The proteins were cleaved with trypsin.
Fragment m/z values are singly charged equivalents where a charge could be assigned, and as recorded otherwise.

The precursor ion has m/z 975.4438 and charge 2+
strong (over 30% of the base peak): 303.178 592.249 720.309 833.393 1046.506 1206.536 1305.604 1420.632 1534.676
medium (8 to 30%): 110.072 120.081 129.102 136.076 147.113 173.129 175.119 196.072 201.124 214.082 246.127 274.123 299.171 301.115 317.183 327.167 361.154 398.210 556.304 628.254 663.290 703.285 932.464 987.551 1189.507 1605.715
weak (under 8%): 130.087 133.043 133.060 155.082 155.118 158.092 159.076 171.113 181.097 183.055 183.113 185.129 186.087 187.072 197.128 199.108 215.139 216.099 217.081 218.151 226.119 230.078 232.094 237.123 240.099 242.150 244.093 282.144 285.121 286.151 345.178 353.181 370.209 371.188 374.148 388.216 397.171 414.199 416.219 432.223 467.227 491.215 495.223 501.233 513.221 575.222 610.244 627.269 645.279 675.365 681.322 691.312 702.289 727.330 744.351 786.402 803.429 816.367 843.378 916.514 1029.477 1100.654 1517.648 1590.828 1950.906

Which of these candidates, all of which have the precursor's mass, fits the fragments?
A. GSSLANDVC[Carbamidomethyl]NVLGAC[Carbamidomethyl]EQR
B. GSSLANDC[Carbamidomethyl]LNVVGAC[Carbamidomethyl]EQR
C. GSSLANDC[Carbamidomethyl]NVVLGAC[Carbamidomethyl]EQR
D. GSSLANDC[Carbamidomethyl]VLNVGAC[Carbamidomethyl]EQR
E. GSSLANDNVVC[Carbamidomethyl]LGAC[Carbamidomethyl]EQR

It is A, GSSLANDVC[Carbamidomethyl]NVLGAC[Carbamidomethyl]EQR. Matched ions (b and y): 19 for A, 14 for B, 16 for C, 15 for D and 15 for E.

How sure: very high, 99%
Fragment annotation:
175.119  y1+ +R
303.178  y2+ +Q
432.223  y3+ +E
592.249  y4+ +C[Carbamidomethyl]
663.290  y5+ +A
720.309  y6+ +G
833.393  y7+ +L
932.464  y8+ +V
1046.506  y9+ +N
1206.536  y10+ +C[Carbamidomethyl]
1305.604  y11+ +V
1420.632  y12+ +D
1534.676  y13+ +N
1605.715  y14+ +A
232.094  b3+ +GSS
345.178  b4+ +L
416.219  b5+ +A
645.279  b7+ +ND
744.351  b8+ +V
158.092  y1-NH3+
286.151  y2-NH3+
575.222  y4-NH3+
703.285  y6-NH3+
816.367  y7-NH3+
1029.477  y9-NH3+
1189.507  y10-NH3+
1517.648  y13-NH3+
214.082  b3-H2O+
327.167  b4-H2O+
627.269  b7-H2O+
628.254  b7-NH3+
727.330  b8-NH3+
317.183  a4+
388.216  a5+
171.113  internal LG
173.129  internal SL-CO
183.113  internal SL-H2O
185.129  internal LA
186.087  internal AN
201.124  internal SL
230.078  internal ND
242.150  internal LGA
299.171  internal LAN
301.115  internal AND
374.148  internal VC[Carbamidomethyl]N
414.199  internal LAND
133.043  immonium C(cam)